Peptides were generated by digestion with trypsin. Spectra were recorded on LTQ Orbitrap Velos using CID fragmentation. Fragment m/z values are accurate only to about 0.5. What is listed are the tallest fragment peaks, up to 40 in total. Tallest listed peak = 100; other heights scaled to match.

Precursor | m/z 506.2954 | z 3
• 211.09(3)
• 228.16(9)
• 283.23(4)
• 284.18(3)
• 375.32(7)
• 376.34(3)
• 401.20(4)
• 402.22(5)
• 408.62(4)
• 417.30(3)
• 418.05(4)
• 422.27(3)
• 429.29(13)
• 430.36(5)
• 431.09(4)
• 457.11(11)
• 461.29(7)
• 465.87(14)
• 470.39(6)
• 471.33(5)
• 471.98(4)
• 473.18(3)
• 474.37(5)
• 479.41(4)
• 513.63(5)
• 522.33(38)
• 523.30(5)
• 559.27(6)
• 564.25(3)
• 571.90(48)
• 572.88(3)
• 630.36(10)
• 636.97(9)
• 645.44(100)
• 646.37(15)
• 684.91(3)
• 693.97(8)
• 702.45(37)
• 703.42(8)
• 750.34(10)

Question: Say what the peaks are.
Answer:
y(3): 422.27
y(4): 559.27
y(5): 630.36
y(8)++: 465.87
y(9)++: 522.33
y(10)++: 571.90
y(11)++: 645.44
y(12)++: 702.45
b(2): 228.16
b(3): 375.32
b(4): 474.37
b(2)-NH3: 211.09

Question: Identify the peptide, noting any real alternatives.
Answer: INFVLNSVAHLQR(+6)
Match confidence: 99%

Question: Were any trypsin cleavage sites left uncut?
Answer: It has none.

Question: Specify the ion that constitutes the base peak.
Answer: At m/z 645.44 the ion is y(11)++, which denotes the last 11 residues (FVLNSVAHLQR), charge 2+.